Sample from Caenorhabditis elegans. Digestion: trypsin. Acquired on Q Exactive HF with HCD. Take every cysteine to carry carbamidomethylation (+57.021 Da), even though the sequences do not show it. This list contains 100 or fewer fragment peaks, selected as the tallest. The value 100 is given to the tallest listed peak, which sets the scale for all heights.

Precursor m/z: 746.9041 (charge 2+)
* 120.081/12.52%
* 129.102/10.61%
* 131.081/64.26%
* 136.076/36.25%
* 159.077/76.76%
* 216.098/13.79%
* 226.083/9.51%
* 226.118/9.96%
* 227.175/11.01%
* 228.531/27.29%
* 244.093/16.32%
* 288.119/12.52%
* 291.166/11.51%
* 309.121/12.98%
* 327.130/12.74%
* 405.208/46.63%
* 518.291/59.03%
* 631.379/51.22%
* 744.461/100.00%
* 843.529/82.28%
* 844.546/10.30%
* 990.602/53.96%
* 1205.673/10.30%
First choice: SAENTFVIILNGSK, 0.99
Explained intensity: 85% | Backbone bonds with an ion: 9 of 13 | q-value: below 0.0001 | Neutral mass: 1491.794 Da
Identified fragments:
imm F: 120.081
y(1)-18: 129.102
a(2): 131.081
b(2): 159.077
int(NT): 216.098
int(EN-18): 226.083
int(II): 227.175
int(EN): 244.093
b(3): 288.119
y(3): 291.166
y(4): 405.208
y(5): 518.291
y(6): 631.379
y(7): 744.461
y(8): 843.529
y(9): 990.602
y(11): 1205.673